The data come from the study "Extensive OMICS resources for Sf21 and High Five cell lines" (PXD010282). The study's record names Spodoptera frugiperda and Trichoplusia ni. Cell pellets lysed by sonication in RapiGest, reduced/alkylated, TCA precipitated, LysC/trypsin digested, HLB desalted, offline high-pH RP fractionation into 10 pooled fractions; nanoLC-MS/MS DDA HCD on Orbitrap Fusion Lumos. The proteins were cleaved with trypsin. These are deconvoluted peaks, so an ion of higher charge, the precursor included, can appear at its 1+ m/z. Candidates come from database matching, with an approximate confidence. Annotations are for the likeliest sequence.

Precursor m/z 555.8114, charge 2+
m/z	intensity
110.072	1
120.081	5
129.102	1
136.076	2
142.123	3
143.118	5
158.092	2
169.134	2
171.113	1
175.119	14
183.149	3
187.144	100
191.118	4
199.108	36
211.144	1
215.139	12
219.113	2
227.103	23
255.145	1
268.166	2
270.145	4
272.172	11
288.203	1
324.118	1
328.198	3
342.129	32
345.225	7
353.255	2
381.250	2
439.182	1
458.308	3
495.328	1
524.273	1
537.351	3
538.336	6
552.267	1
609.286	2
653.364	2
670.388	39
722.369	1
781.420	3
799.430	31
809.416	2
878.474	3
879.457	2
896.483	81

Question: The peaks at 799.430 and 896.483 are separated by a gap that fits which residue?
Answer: Observed 97.053, residue mass 97.053, matched to proline (P).

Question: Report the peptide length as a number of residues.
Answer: Peptide length = 10 residues.

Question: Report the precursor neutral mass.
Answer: Result 1109.608 Da; calc: (m/z − 1.00728) × 2.

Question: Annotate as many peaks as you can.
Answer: 143.118 = internal IG-CO | 158.092 = y1-NH3 | 171.113 = internal IG | 175.119 = y1 | 183.149 = internal LP-CO | 187.144 = a2 | 199.108 = internal PE-CO | 211.144 = internal LP | 215.139 = b2 | 227.103 = internal PE | 268.166 = internal PIG | 288.203 = y2 | 324.118 = internal PED-H2O | 328.198 = y3-NH3 | 342.129 = internal PED | 345.225 = y3 | 381.250 = internal PIGI | 439.182 = internal PEDP | 458.308 = y4 | 538.336 = y5-NH3 | 552.267 = internal PEDPI | 609.286 = internal PEDPIG | 653.364 = y6-NH3 | 670.388 = y6 | 781.420 = y7-H2O | 799.430 = y7 | 878.474 = y8-H2O | 879.457 = y8-NH3 | 896.483 = y8

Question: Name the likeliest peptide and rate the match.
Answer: TLPEDPIGIR, confident